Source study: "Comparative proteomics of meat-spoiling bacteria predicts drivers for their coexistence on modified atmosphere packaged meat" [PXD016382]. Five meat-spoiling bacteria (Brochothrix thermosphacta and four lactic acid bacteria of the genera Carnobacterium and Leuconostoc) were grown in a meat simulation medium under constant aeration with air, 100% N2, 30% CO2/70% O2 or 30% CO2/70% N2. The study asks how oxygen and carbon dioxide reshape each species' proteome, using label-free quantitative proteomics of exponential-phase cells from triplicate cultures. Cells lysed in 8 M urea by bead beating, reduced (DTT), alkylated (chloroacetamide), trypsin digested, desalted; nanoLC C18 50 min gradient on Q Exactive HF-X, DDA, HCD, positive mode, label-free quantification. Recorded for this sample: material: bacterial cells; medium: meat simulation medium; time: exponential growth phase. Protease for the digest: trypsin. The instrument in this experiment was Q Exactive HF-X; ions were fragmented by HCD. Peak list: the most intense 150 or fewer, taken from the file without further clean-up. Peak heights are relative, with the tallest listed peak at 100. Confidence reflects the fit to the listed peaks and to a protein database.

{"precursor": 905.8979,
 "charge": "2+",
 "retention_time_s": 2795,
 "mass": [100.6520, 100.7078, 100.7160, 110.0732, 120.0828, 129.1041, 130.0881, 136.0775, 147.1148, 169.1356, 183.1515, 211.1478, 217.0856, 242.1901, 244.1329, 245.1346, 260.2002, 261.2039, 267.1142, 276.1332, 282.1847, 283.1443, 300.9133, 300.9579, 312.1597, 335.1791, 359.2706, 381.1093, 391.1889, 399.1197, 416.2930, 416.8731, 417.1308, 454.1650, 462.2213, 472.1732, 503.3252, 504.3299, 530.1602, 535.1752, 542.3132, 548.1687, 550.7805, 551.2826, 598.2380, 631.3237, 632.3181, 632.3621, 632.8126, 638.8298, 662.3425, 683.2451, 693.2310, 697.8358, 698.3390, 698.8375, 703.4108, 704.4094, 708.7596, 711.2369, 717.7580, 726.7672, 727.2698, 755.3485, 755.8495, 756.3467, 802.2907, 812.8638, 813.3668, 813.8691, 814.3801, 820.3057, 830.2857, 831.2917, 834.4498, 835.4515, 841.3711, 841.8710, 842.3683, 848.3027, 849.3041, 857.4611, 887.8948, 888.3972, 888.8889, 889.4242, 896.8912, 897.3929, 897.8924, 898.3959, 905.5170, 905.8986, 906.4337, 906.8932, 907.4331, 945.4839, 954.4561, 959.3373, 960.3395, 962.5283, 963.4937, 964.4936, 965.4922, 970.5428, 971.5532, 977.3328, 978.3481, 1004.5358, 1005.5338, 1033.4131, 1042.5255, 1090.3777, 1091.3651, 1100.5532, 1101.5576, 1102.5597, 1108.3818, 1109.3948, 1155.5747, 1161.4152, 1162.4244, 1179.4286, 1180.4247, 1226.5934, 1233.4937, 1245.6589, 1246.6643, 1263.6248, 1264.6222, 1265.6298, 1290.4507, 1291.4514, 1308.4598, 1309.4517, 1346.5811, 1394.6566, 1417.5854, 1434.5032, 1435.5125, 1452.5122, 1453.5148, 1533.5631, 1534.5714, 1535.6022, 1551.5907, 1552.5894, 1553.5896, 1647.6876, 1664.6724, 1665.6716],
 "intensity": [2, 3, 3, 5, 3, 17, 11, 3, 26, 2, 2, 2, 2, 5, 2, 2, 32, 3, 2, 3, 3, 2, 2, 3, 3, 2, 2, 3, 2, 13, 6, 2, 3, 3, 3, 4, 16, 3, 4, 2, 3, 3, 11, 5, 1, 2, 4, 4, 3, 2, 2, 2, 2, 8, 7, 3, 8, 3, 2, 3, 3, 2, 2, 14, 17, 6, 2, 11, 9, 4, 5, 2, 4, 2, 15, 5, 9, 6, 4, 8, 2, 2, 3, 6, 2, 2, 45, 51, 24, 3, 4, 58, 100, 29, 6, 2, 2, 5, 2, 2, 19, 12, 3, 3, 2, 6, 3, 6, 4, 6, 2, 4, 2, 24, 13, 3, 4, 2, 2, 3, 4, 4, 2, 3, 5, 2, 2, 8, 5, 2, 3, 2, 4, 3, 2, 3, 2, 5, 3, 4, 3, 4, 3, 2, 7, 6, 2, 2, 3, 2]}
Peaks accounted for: 147.1148 = y1, 260.2002 = y2, 359.2706 = y3, 416.2930 = y4, 503.3252 = y5, 632.3621 = y6, 703.4108 = y7, 834.4498 = y8, 963.4937 = y9, 1100.5532 = y10, 550.7805 = y10++, 1263.6248 = y11, 632.3181 = y11++, 1394.6566 = y12, 697.8358 = y12++, 755.3485 = y13++, 812.8638 = y14++, 841.3711 = y15++, 417.1308 = b4, 548.1687 = b5, 711.2369 = b6, 848.3027 = b7, 977.3328 = b8, 1108.3818 = b9, 1179.4286 = b10, 1308.4598 = b11, 1452.5122 = b13, 726.7672 = b13++, 1551.5907 = b14, 1664.6724 = b15, 129.1041 = y1-H2O, 130.0881 = y1-NH3, 242.1901 = y2-H2O, 945.4839 = y9-H2O, 399.1197 = b4-H2O, 530.1602 = b5-H2O, 693.2310 = b6-H2O, 830.2857 = b7-H2O, 959.3373 = b8-H2O, 1090.3777 = b9-H2O, 1091.3651 = b9-NH3, 1161.4152 = b10-H2O, 1290.4507 = b11-H2O, 1434.5032 = b13-H2O, 717.7580 = b13-H2O++, 1533.5631 = b14-H2O, 683.2451 = a6, 820.3057 = a7, 896.8912 = p-H2O++, 905.8986 = p++, 217.0856 = internal ES, 244.1329 = internal SGV, 267.1142 = internal HE, 110.0732 = imm. H, 136.0775 = imm. Y, 261.2039 = y2 M+1, 504.3299 = y5 M+1, 551.2826 = y10++ M+1, 698.3390 = y12++ M+1, 698.8375 = y12++ M+2, 704.4094 = y7 M+1, 727.2698 = b13++ M+1, 755.8495 = y13++ M+1, 756.3467 = y13++ M+2, 813.3668 = y14++ M+1, 813.8691 = y14++ M+2, 831.2917 = b7-H2O M+1, 835.4515 = y8 M+1, 841.8710 = y15++ M+1, 842.3683 = y15++ M+2, 849.3041 = b7 M+1, 897.3929 = p-H2O++ M+1, 897.8924 = p-H2O++ M+2, 898.3959 = p-H2O++ M+3, 960.3395 = b8-H2O M+1, 964.4936 = y9 M+1, 965.4922 = y9 M+2, 1101.5576 = y10 M+1, 1102.5597 = y10 M+2, 1109.3948 = b9 M+1, 1180.4247 = b10 M+1, 1264.6222 = y11 M+1, 1265.6298 = y11 M+2, 1291.4514 = b11-H2O M+1, 1435.5125 = b13-H2O M+1, 1453.5148 = b13 M+1, 1534.5714 = b14-H2O M+1, 1552.5894 = b14 M+1, 1553.5896 = b14 M+2, 1665.6716 = b15 M+1
Candidate: EGN[+0.9840]DMYHEMAESGVLK
Confidence: almost certain, 99%
PTMs: deamidation on N3; Calculated monoisotopic mass: 1809.7550 Da; Precursor mass error: +14.5 ppm; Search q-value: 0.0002; Observed mass: 1809.781 Da